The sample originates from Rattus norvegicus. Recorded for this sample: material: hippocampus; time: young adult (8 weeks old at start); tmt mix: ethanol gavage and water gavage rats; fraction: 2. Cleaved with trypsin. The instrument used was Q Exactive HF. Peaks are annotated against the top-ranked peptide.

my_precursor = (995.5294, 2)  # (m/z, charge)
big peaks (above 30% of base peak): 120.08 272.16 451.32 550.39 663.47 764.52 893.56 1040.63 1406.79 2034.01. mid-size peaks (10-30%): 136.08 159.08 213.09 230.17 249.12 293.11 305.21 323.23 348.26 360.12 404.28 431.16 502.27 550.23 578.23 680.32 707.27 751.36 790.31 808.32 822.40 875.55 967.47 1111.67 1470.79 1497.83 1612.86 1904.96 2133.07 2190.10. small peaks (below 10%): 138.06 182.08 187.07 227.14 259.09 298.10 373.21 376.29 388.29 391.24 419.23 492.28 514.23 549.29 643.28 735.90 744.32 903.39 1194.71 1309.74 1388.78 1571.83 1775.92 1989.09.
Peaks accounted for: imm F (120.08), b(2) (159.08), internal PD (213.09), internal FT (249.12), b(3) (272.16), cleaved tag (305.21), internal PDM[Oxidation] (360.12), a(4) (391.24), b(4) (419.23), internal PDM[Oxidation]A (431.16), y(1) (451.32), b(5)-H2O (502.27), y(2) (550.39), internal PDM[Oxidation]AF (578.23), y(3) (663.47), internal PDM[Oxidation]AFE (707.27), y(10)^2 (735.90), y(4) (764.52), y(5)-H2O (875.55), y(5) (893.56), y(6) (1040.63), y(7) (1111.67), y(8)-CH4SO (1194.71), y(9)-CH4SO (1309.74), y(10)-CH4SO (1406.79), y(10) (1470.79), y(11) (1571.83)
Peptide call: TGLFTPDM[Oxidation]AFETIVK[TMTpro] 0.95
Elemental formula: C85[13C]7H145N17[15N]2O27S | Calculated monoisotopic mass: 1989.0454 Da | Share of listed intensity explained: 65% | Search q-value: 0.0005 | From protein: Isoform 5 of Dynamin-1 (Dnm1, P21575-5) | Neutral mass: 1989.044 Da | Order taken from the database: T1-G2, P6-M8